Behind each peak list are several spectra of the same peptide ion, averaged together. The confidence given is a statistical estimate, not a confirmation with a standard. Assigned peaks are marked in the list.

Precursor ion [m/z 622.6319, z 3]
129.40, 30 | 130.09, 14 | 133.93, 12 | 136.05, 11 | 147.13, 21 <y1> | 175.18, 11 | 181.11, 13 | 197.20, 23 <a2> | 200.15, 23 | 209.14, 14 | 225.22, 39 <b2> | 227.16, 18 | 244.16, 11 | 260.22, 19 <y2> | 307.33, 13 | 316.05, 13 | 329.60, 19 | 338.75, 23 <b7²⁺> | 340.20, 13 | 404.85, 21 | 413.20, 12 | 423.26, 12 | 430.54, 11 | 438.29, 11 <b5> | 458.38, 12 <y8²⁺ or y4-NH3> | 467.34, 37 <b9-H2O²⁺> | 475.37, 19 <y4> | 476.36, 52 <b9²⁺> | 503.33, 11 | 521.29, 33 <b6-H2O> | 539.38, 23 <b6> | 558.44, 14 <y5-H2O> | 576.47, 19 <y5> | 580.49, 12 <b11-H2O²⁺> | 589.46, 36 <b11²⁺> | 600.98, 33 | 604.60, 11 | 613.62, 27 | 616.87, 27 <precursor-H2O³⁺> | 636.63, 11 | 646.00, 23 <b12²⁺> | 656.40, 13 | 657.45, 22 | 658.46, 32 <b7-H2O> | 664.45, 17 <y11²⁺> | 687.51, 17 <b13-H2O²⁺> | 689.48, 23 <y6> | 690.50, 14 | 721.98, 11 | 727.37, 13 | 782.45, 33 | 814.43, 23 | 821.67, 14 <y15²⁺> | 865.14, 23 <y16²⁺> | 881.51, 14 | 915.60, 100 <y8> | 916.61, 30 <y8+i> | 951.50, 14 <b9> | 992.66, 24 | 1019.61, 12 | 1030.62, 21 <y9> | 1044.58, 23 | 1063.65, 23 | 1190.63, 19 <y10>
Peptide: HSAAATHC(+57.02)DPELTSQLK
Confidence: confident, 99%
Modifications: carbamidomethylation on C8
Calculated monoisotopic mass: 1864.8738 Da
Backbone bonds with an ion: 12 of 16
Residues the ladder does not order: P10-E11, S14-Q15

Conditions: Sampled organism(s): Zea mays. Precursors were fragmented using HCD. Fragment masses are of low resolution, good to about 0.5 m/z.